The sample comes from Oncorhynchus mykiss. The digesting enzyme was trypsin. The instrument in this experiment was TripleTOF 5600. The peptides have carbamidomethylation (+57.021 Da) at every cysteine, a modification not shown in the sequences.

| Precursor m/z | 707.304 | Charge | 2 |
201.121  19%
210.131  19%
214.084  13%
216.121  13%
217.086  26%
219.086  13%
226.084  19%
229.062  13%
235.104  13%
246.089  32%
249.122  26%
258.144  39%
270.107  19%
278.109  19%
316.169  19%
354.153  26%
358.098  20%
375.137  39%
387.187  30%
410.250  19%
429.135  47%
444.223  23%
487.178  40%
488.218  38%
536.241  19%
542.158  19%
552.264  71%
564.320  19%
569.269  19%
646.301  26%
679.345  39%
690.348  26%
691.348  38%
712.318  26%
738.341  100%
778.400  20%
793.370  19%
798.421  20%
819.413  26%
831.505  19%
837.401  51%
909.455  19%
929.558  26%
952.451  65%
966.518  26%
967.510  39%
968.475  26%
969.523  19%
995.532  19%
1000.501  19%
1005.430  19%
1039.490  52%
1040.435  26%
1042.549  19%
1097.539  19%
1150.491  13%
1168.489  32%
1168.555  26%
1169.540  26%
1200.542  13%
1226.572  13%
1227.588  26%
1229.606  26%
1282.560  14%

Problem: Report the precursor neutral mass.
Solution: Using (m/z − 1.00728) × 2, the mass is 1412.593 Da.

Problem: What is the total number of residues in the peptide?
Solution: Its length is 11 residues.

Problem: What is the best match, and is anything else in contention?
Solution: MNESDVWFEEK - 99%

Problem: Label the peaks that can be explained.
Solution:
b2-17: 229.062
b2: 246.089
y2-18: 258.144
b3: 375.137
y3-18: 387.187
y4: 552.264
y5: 738.341
y6-18: 819.413
y6: 837.401
y7: 952.451
y8: 1039.490
y9-18: 1150.491
y10: 1282.560

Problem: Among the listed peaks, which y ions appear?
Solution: y4, y5, y6, y7, y8 and y10.